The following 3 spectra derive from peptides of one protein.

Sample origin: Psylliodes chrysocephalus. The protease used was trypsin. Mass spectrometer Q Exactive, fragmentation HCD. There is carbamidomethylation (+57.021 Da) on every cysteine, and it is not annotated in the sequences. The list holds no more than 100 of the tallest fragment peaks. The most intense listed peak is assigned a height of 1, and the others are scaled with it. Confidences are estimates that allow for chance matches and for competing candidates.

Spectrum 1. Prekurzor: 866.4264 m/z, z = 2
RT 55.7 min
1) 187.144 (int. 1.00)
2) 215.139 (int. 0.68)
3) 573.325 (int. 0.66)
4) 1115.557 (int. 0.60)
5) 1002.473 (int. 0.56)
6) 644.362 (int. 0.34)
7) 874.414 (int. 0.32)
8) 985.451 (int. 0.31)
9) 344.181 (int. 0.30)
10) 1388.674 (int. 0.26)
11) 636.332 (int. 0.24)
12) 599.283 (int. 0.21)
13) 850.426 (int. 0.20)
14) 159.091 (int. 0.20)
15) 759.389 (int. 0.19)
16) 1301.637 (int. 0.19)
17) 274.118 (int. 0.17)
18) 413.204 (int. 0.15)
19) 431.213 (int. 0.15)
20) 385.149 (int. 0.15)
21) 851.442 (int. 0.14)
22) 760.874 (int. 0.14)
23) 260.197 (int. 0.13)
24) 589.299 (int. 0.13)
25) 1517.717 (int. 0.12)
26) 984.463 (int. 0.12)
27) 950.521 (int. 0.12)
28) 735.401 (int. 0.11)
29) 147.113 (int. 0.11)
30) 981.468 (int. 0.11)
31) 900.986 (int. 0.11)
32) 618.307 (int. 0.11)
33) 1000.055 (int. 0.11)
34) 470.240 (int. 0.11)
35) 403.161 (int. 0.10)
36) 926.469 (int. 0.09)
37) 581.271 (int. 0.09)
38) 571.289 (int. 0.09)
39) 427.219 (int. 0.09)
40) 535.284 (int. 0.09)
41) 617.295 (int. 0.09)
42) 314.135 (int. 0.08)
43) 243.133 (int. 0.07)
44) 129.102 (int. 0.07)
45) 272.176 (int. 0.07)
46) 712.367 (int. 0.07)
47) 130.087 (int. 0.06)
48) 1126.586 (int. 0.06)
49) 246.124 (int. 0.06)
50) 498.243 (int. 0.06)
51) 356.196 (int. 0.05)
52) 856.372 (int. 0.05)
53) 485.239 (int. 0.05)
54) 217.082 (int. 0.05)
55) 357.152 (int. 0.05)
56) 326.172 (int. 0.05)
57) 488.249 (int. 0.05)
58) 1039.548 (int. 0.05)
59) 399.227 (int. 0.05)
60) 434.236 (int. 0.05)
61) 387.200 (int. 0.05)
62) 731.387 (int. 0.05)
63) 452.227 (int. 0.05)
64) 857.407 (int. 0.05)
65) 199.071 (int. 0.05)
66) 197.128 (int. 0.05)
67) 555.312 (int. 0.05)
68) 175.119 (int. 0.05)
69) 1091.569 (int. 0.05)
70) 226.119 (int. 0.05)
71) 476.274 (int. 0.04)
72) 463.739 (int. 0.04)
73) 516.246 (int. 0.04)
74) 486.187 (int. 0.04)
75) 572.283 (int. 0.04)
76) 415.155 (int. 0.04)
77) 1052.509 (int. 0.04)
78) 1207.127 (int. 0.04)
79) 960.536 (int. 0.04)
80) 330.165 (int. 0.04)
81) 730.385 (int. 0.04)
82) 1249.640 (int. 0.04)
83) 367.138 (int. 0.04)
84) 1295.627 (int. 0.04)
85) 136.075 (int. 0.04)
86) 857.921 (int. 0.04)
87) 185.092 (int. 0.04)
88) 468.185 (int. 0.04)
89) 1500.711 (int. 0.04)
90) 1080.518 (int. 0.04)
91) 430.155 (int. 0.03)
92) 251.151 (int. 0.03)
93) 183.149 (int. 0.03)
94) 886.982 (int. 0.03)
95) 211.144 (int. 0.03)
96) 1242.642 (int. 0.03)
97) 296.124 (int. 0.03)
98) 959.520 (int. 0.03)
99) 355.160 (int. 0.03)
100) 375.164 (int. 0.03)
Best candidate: TLESWIQDDAPSEIK
Reliability: 99%
Explained peaks:
129.102 y1-H2O
130.087 y1-NH3
147.113 y1
159.091 imm W
185.092 internal PS
187.144 a2
197.128 b2-H2O
199.071 internal ES-H2O
215.139 b2
217.082 internal ES
243.133 internal LE
246.124 internal SW-CO
260.197 y2
274.118 internal SW
296.124 internal PSE-H2O
314.135 internal PSE
326.172 b3-H2O
330.165 internal LES
344.181 b3
385.149 internal ESW-H2O
387.200 internal SWI
403.161 internal ESW
413.204 b4-H2O
427.219 internal PSEI
430.155 internal QDDA
431.213 b4
476.274 y4
516.246 internal LESW
555.312 y5-H2O
573.325 y5
589.299 a5
599.283 b5-H2O
617.295 b5
644.362 y6
712.367 b6-H2O
759.389 y7
874.414 y8
984.463 y9-H2O
985.451 y9-NH3
1002.473 y9
1115.557 y10
1301.637 y11
1388.674 y12
1517.717 y13

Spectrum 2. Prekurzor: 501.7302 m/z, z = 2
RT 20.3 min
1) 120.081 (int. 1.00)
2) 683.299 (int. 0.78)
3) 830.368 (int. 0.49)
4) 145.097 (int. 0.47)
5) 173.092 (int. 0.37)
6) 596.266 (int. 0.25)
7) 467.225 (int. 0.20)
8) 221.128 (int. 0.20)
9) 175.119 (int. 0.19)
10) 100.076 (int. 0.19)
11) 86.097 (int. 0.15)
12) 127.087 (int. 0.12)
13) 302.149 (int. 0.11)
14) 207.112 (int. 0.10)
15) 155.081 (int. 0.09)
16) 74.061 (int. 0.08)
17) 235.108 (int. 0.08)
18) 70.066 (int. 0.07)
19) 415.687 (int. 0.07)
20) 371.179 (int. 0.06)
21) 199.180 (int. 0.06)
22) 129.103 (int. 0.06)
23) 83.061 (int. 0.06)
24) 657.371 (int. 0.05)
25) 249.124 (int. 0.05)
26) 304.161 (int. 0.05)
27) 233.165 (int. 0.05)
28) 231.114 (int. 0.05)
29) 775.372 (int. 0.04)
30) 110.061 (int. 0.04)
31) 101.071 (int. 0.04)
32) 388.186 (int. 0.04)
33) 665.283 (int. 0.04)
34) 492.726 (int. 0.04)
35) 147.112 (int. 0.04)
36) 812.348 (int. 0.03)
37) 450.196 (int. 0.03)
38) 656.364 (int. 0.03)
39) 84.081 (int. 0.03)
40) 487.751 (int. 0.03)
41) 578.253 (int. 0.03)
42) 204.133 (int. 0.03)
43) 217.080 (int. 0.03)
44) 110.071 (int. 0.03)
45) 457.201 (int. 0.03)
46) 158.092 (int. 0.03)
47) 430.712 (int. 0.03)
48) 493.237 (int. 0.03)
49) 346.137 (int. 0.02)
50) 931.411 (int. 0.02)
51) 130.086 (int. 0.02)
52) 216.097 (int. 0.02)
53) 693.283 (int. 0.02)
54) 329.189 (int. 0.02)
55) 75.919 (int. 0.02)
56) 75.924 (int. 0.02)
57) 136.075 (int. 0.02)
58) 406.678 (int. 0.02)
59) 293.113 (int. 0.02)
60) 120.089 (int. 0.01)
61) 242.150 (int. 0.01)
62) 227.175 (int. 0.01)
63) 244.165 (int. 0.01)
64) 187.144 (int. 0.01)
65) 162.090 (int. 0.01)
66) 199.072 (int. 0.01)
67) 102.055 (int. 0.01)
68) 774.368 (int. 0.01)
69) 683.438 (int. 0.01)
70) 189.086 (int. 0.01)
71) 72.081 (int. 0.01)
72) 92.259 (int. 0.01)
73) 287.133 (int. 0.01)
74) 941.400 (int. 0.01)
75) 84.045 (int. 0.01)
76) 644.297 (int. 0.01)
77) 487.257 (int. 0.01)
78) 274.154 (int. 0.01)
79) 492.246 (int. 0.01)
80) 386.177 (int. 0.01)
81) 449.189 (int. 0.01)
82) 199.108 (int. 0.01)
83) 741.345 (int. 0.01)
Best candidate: ATFSEYER
Reliability: 99%
Explained peaks:
74.061 imm T
84.045 imm E-H2O
102.055 imm E
120.081 imm F
136.075 imm Y
145.097 a2
155.081 b2-H2O
158.092 y1-NH3
173.092 b2
175.119 y1
189.086 internal SE-CO
199.072 internal SE-H2O
207.112 internal FS-CO
217.080 internal SE
221.128 internal TF-CO
231.114 internal TF-H2O
235.108 internal FS
249.124 internal TF
287.133 y2-NH3
293.113 internal EY
302.149 b3-H2O
304.161 y2
406.678 y6-H2O(2+)
415.687 y6(2+)
450.196 y3-NH3
457.201 y7-H2O(2+)
467.225 y3
492.726 prec-H2O(2+)
578.253 y4-H2O
596.266 y4
665.283 y5-H2O
683.299 y5
830.368 y6
931.411 y7

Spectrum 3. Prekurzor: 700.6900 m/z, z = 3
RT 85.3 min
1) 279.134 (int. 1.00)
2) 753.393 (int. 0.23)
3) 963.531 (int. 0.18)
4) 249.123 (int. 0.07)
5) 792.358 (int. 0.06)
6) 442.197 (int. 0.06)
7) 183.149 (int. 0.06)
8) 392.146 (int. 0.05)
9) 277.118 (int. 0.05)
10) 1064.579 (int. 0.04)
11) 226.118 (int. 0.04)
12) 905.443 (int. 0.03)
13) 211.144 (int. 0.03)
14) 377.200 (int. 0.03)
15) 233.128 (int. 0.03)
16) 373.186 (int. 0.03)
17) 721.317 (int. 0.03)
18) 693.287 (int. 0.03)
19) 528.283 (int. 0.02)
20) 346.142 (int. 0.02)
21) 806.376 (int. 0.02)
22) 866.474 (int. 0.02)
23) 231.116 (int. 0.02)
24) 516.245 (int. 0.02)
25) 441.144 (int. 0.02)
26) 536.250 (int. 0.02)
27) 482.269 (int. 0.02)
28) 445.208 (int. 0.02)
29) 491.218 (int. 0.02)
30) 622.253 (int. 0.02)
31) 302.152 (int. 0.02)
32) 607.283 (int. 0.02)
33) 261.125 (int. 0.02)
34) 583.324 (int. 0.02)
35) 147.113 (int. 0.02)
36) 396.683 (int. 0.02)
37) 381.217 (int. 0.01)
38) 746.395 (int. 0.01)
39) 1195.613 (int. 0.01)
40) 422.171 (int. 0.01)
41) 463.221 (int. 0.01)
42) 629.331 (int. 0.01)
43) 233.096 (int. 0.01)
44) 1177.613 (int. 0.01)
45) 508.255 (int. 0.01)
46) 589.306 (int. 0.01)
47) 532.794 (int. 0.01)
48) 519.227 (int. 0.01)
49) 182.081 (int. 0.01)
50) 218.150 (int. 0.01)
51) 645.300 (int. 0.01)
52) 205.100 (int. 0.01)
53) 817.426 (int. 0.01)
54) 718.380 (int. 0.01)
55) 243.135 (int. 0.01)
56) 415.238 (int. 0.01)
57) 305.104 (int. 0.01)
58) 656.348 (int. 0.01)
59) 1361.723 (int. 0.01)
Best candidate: FEDVMVALMTPLPQFYAK
Reliability: 99%
Explained peaks:
147.113 y1
218.150 y2
249.123 a2
277.118 b2
302.152 internal MVA
346.142 internal DVM
373.186 internal PQF
377.200 y6(2+)
381.217 y3
392.146 b3
415.238 internal MVAL
463.221 a4
482.269 y8(2+)
491.218 b4
528.283 y4
532.794 y9(2+)
536.250 internal PQFY
583.324 internal PLPQF
589.306 y10-H2O(2+)
622.253 b5
656.348 y5
721.317 b6
753.393 y6
792.358 b7
866.474 y7
905.443 b8
963.531 y8
1064.579 y9
1177.613 y10-H2O
1195.613 y10
1361.723 y12-H2O

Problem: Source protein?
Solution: Annexin (PSYICH_LOCUS8750, A0A9P0GAD9).

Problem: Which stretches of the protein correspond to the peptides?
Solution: FEDVMVALMTPLPQFYAK (83-100), ATFSEYER (214-221), TLESWIQDDAPSEIK (301-315).

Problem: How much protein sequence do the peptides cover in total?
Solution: Of 325 residues, they cover 41 (13%).